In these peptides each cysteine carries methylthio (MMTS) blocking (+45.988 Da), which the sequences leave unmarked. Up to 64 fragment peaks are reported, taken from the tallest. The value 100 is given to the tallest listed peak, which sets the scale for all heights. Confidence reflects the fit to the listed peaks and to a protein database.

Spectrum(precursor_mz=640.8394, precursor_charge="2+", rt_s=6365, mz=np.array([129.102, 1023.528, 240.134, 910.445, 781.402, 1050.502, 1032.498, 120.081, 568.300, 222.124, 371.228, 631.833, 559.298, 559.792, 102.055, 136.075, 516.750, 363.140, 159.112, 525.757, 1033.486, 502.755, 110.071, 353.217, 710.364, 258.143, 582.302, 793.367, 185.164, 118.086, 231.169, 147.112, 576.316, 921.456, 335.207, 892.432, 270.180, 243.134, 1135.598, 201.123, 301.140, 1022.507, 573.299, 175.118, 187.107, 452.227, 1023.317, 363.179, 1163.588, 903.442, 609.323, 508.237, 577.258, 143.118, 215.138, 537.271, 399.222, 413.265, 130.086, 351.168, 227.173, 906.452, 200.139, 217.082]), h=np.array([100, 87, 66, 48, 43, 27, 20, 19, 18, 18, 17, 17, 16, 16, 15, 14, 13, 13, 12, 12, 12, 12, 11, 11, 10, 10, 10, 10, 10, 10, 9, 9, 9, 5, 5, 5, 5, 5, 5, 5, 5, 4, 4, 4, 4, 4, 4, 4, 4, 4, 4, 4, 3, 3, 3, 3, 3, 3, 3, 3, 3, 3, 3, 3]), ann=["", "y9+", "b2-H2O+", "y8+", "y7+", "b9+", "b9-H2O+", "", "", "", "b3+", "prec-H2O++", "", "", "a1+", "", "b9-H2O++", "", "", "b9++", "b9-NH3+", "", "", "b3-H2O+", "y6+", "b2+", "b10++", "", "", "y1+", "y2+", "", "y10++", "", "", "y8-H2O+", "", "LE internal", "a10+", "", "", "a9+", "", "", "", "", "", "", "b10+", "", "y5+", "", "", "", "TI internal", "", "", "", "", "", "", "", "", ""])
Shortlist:
1) EKLEATINELV with a sodium ion in place of a proton (+21.982 Da) (unlocalised) [90%]
Protein match: Thioredoxin (TXN, P10599); Residues: 95-105

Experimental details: organism=Homo sapiens. Experimental condition: strain: HEK293T; material: cells (anti-FLAG immunoprecipitate); time: 48 h after transfection; extract: glycine eluate, trypsin digest. Protein cleavage by trypsin. Peptides were fragmented with HCD and the spectra were recorded on Q Exactive.